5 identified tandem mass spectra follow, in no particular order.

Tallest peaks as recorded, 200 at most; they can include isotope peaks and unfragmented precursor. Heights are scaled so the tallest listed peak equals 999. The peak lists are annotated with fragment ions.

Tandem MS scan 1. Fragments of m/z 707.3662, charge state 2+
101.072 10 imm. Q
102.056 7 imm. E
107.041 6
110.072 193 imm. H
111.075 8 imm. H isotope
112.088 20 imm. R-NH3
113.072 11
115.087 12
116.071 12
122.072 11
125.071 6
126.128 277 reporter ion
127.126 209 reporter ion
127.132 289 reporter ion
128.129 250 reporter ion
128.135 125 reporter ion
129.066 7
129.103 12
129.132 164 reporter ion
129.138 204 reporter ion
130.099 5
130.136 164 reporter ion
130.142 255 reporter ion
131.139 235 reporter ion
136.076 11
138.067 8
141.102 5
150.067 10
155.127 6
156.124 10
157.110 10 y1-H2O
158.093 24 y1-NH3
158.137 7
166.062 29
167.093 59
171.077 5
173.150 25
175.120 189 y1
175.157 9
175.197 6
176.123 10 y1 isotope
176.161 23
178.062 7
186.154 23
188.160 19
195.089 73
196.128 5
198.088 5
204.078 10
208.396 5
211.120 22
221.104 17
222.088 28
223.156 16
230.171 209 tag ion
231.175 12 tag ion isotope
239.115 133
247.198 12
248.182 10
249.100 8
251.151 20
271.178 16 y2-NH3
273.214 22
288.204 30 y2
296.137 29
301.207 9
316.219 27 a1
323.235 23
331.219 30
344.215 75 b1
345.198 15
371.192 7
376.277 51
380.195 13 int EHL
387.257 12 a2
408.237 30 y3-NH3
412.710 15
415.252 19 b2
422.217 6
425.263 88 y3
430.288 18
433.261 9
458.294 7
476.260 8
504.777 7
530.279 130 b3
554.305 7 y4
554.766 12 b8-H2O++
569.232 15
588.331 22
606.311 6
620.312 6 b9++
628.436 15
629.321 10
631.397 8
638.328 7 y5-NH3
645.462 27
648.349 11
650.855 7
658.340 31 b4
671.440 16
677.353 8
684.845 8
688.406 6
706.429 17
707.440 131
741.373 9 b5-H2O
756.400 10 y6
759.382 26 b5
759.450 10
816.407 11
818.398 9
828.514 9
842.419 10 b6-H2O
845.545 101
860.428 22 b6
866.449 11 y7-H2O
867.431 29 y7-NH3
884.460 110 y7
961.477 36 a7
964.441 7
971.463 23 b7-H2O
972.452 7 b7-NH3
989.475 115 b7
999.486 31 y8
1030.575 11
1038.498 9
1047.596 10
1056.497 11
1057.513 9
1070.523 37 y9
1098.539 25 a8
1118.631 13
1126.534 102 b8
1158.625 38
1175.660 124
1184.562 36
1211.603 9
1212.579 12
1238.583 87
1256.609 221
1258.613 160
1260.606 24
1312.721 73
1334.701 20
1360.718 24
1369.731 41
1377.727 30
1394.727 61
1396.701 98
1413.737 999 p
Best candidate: [+229.1629]-NADQTTEHLR, probability 99%

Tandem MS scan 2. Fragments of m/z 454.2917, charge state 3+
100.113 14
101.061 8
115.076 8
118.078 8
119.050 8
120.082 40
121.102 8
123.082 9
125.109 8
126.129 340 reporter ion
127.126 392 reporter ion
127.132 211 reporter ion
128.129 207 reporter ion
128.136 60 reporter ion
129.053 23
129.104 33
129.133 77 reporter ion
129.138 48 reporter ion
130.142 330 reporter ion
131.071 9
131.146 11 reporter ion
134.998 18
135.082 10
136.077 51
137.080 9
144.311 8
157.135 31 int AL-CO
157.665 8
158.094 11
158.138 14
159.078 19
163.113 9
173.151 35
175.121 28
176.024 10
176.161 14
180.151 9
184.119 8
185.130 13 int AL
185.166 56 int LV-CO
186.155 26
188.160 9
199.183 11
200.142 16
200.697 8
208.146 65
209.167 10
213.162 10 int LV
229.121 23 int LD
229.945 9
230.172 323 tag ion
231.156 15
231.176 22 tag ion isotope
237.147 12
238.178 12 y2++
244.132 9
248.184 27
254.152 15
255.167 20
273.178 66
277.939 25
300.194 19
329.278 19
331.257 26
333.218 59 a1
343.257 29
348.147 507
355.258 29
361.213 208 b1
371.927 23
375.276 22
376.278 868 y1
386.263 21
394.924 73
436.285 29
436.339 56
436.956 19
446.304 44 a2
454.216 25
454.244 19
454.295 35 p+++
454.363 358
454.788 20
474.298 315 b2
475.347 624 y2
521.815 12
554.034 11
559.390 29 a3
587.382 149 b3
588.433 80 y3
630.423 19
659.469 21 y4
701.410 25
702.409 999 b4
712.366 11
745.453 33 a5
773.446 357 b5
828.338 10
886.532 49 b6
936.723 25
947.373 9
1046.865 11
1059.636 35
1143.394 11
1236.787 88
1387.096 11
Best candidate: [+229.1629]-MLLDALVK[+229.1629], probability 99%

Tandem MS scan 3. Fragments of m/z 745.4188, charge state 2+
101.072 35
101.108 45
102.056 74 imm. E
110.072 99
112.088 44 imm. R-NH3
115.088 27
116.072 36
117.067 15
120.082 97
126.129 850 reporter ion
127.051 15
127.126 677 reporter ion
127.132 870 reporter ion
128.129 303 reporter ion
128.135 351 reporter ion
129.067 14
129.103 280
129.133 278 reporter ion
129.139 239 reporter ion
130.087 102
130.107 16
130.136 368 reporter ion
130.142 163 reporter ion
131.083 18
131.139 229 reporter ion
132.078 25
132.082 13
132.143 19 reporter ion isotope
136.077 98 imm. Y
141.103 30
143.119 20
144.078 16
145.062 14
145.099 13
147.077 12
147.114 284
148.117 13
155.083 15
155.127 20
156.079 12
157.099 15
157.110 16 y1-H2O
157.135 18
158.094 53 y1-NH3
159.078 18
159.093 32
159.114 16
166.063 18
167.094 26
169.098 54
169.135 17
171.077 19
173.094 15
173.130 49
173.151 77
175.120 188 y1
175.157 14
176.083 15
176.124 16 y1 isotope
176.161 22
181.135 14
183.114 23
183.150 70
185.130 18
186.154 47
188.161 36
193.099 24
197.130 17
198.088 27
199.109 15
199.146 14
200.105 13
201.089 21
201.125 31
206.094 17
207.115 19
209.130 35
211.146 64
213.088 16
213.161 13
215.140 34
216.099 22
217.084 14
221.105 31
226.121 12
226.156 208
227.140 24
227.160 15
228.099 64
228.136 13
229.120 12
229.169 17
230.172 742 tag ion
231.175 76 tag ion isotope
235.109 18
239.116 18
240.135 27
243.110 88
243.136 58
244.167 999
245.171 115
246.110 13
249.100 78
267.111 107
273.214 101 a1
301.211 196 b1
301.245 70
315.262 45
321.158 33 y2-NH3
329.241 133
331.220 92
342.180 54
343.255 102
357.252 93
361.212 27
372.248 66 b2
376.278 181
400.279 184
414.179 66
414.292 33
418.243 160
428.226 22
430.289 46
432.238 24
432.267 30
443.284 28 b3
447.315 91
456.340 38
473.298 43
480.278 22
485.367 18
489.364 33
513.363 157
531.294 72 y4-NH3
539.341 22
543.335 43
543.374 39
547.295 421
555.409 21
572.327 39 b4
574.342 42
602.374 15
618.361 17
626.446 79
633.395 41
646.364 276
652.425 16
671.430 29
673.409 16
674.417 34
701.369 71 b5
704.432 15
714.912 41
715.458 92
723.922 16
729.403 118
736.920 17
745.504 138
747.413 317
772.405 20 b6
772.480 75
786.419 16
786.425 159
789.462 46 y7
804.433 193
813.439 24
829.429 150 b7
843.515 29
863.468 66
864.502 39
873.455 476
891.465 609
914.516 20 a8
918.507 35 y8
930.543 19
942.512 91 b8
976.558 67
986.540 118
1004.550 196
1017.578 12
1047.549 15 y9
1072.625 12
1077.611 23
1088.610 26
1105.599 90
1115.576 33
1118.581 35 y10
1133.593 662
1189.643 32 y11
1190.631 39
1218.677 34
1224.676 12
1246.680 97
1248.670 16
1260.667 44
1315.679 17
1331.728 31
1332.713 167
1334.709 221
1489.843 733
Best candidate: [+229.1629]-AAAEEAGLPLYR, probability 90%

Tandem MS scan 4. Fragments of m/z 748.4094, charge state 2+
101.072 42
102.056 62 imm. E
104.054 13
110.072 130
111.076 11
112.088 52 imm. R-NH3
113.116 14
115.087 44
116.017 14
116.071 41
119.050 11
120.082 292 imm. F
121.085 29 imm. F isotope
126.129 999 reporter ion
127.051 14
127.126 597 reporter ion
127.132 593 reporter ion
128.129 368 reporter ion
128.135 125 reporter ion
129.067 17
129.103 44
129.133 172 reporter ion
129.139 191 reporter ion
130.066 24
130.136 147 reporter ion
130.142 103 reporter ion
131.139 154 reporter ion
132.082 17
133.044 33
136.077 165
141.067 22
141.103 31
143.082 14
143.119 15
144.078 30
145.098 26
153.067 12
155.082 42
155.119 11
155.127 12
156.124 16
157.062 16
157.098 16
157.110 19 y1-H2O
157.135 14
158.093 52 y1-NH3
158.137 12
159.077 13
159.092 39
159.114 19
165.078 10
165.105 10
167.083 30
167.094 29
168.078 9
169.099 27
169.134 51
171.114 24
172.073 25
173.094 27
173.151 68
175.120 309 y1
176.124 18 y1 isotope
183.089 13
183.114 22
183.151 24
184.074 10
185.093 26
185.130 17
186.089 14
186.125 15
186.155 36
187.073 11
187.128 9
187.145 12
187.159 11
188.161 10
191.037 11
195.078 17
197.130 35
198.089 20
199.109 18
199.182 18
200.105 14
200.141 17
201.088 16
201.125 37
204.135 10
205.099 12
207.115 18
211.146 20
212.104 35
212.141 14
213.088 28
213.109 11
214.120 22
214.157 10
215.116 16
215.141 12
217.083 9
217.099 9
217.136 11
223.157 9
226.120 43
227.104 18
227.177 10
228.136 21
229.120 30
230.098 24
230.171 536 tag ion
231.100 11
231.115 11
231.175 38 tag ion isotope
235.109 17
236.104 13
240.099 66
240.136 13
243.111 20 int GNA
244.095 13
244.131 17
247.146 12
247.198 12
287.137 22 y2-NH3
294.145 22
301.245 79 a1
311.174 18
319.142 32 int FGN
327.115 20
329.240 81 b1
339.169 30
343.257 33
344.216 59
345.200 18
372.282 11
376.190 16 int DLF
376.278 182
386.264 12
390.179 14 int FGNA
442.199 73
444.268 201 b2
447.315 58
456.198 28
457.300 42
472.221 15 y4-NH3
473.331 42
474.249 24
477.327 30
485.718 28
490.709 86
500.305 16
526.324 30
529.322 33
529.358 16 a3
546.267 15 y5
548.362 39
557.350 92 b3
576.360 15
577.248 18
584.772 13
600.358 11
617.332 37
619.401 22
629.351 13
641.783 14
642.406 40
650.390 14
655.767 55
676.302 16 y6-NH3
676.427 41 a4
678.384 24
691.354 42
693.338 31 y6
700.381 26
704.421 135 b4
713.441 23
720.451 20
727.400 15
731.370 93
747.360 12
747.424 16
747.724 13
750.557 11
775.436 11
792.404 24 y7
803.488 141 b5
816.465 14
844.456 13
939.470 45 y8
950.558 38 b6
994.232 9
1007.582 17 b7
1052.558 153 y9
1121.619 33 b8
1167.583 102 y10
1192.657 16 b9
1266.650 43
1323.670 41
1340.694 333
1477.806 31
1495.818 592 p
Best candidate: [+229.1629]-VDLFVFGNAER, probability 99%

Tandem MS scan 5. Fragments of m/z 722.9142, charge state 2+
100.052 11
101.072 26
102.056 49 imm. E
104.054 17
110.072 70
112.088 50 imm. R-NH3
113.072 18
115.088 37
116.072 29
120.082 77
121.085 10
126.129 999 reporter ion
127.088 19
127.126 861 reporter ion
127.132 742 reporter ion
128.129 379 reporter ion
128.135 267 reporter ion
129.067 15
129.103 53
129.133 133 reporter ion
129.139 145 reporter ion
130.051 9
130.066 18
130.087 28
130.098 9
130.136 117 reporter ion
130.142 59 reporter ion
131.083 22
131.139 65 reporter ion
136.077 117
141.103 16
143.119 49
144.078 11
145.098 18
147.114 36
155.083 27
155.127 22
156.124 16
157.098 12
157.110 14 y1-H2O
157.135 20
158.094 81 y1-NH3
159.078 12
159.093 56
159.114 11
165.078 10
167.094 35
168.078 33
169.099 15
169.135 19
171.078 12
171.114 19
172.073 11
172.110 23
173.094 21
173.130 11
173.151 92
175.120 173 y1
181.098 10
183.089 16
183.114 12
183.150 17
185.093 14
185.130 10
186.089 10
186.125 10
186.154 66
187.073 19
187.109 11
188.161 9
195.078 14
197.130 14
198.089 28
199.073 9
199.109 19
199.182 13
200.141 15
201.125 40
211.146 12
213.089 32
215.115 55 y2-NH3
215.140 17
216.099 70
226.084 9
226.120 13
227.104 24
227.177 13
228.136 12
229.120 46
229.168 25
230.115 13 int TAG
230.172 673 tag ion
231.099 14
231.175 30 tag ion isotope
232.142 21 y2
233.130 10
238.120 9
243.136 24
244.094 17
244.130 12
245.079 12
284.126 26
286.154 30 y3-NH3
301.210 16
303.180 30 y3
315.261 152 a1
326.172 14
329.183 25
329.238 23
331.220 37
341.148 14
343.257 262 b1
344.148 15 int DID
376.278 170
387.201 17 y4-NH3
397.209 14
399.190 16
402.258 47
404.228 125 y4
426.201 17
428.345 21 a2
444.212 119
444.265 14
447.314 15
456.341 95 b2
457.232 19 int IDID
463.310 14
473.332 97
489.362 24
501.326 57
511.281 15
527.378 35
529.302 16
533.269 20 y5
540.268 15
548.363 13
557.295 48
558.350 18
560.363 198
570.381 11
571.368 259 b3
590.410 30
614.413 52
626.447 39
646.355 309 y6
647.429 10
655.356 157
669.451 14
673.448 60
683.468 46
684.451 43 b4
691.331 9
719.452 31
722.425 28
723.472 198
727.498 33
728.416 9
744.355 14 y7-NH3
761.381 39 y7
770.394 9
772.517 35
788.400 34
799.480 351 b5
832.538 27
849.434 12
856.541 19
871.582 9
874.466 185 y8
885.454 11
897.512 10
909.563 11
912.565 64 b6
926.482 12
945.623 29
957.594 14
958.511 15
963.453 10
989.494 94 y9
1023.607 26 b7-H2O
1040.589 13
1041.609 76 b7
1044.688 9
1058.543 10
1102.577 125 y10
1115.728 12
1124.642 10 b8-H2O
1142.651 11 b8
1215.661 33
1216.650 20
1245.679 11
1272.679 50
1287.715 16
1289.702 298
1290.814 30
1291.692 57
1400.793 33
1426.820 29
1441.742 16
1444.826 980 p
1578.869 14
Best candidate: [+229.1629]-LIDIDIETAGR, probability 99%

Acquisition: The analysed material came from Cupriavidus necator H16. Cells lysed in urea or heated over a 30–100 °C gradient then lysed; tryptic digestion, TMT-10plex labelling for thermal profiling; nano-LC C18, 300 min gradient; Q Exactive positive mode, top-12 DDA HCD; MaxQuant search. Peptides were produced with trypsin as the protease. Instrument = Q Exactive. Fragment m/z values are singly charged equivalents where a charge could be assigned, and as recorded otherwise.